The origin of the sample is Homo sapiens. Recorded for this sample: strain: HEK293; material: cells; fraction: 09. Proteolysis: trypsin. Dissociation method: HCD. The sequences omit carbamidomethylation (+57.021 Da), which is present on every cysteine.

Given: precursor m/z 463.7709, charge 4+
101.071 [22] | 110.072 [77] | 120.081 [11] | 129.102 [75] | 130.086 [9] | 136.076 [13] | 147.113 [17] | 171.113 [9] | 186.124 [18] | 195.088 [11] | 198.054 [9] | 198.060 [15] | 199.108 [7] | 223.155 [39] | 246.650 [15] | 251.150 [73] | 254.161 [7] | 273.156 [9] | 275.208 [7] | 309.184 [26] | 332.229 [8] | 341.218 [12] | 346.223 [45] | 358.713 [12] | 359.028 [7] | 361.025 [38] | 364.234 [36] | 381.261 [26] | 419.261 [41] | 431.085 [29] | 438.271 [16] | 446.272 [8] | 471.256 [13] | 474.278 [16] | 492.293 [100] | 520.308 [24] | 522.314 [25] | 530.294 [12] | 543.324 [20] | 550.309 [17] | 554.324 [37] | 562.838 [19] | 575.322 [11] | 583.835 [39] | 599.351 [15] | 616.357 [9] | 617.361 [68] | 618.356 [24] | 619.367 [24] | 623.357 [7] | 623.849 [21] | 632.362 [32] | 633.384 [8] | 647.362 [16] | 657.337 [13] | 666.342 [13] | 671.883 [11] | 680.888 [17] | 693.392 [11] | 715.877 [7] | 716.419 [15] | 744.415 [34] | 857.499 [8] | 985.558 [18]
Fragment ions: 101.071 is Imm-Q, 110.072 is Imm-H, 129.102 is y1-H2O, 130.086 is y1-NH3, 147.113 is y1, 171.113 is internal-PT-CO, 186.124 is internal-GK, 199.108 is internal-PT, 223.155 is a2, 246.650 is b4++, 251.150 is b2, 254.161 is internal-PR, 273.156 is internal-SGK, 275.208 is y2, 309.184 is y6++, 332.229 is y3, 346.223 is b3-H2O, 364.234 is b3, 419.261 is y4, 471.256 is internal-PTSGK, 474.278 is b4-H2O, 492.293 is b4, 520.308 is y5, 550.309 is internal-PRPAQ, 554.324 is b10++, 575.322 is y11-NH3++, 583.835 is y11++, 599.351 is y6-H2O, 616.357 is internal-PPPRPA, 617.361 is y6, 618.356 is b11++, 623.357 is y12-H2O++, 623.849 is y12-NH3++, 632.362 is y12++, 647.362 is internal-PPRPAQ, 671.883 is y13-H2O++, 680.888 is y13++
Peptide: HLLQPPPRPAQPTSGKK (secure, 99%)
Modified residues: none; Molecular formula: C83H138N26O22; Theoretical neutral mass: 1851.0479 Da; Intensity explained: 70%; Organism: Homo sapiens; Measured neutral mass: 1851.054 Da